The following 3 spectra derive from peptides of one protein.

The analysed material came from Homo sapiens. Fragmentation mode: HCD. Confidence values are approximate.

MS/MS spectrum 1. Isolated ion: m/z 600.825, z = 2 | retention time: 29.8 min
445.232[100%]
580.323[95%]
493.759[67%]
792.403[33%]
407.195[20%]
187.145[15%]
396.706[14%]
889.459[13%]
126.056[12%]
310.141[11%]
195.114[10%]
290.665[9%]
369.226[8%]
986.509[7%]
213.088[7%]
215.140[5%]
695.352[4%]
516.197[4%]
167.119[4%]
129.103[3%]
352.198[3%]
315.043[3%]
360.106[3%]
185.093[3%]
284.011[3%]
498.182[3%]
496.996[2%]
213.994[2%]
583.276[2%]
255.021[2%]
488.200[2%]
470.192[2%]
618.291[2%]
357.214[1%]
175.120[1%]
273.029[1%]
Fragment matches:
y1: 175.120
y3: 369.226
y5: 580.323
y5^2+: 290.665
y6: 695.352
y7: 792.403
y7^2+: 396.706
y8: 889.459
y8^2+: 445.232
y9: 986.509
y9^2+: 493.759
b2: 215.140
y3-NH3: 352.198
a2: 187.145
int(PP-CO): 167.119
int(PD-CO): 185.093
int(PP): 195.114
int(PD): 213.088
int(PPD): 310.141
int(PPPD): 407.195
int(PPPDPN): 618.291
Sequence: TLPPPDPNPPR (firm, 99%)

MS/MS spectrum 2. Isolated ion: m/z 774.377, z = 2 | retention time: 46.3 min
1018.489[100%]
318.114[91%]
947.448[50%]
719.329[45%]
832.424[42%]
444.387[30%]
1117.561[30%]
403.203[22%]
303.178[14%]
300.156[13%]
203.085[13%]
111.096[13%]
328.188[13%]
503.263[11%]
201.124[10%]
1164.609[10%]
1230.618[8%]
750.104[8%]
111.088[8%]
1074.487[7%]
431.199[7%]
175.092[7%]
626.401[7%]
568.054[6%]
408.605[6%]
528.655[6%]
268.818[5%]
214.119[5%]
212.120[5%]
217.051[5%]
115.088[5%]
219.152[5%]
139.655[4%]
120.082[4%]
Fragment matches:
y2: 303.178
y4: 503.263
y6: 719.329
y7: 832.424
y8: 947.448
y9: 1018.489
y10: 1117.561
y11: 1230.618
b2: 203.085
b3: 318.114
b4: 431.199
a2: 175.092
a4: 403.203
int(IS): 201.124
int(ADL): 300.156
int(DLV): 328.188
Sequence: MADLVADISEAEQR (firm, 99%)

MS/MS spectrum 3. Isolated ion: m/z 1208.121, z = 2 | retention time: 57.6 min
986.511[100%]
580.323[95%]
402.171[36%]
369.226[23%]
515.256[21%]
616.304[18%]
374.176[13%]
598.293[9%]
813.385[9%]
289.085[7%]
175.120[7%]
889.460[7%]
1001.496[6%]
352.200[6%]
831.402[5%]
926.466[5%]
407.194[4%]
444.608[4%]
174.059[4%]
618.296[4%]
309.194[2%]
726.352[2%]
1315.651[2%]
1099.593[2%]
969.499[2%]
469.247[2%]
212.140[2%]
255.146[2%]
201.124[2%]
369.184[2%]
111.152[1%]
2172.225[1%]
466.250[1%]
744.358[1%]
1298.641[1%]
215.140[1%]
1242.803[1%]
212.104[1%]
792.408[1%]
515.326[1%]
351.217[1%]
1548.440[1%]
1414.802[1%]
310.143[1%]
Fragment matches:
y1: 175.120
y3: 369.226
y5: 580.323
y7: 792.408
y8: 889.460
y9: 986.511
y10: 1099.593
b1: 174.059
b2: 289.085
b3: 402.171
b4: 515.256
b5: 616.304
b6: 744.358
b7: 831.402
b9: 1001.496
y2-NH3: 255.146
y3-H2O: 351.217
y3-NH3: 352.200
b5-H2O: 598.293
b6-H2O: 726.352
b7-H2O: 813.385
b8-H2O: 926.466
b12-H2O: 1298.641
a3: 374.176
int(SL): 201.124
int(PN): 212.104
int(LT): 215.140
int(PPD): 310.143
int(PPPD): 407.194
int(PPPDPN): 618.296
Sequence: [Acetyl]-MDLLTQSLGVDTLPPPDPNPPR (firm, 99%)

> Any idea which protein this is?
Amyloid beta A4 precursor protein-binding family B member 1-interacting protein (APBB1IP, Q7Z5R6).

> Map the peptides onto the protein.
MDLLTQSLGVDTLPPPDPNPPR (19-40), TLPPPDPNPPR (30-40), MADLVADISEAEQR (68-81).

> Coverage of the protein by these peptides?
5% of the sequence (36 out of 666 residues).